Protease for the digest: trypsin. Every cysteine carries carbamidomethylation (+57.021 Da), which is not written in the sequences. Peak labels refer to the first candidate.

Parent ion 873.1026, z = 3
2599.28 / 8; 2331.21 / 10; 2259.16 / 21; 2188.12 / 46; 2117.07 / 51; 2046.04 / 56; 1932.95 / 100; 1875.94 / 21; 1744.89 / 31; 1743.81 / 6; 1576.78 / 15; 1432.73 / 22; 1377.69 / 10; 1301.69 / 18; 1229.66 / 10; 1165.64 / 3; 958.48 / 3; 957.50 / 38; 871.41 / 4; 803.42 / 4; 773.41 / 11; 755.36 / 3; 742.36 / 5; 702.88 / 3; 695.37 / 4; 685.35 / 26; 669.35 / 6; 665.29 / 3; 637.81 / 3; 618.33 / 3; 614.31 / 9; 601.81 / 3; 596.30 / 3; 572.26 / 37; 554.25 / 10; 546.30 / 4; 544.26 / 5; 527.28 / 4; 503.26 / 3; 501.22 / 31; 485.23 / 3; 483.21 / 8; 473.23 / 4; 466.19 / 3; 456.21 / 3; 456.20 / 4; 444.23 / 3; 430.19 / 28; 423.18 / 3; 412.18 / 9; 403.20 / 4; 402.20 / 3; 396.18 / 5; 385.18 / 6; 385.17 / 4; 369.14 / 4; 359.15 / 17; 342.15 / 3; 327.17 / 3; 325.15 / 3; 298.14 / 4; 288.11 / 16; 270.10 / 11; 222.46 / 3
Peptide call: unidentified
Observed mass: 2616.286 Da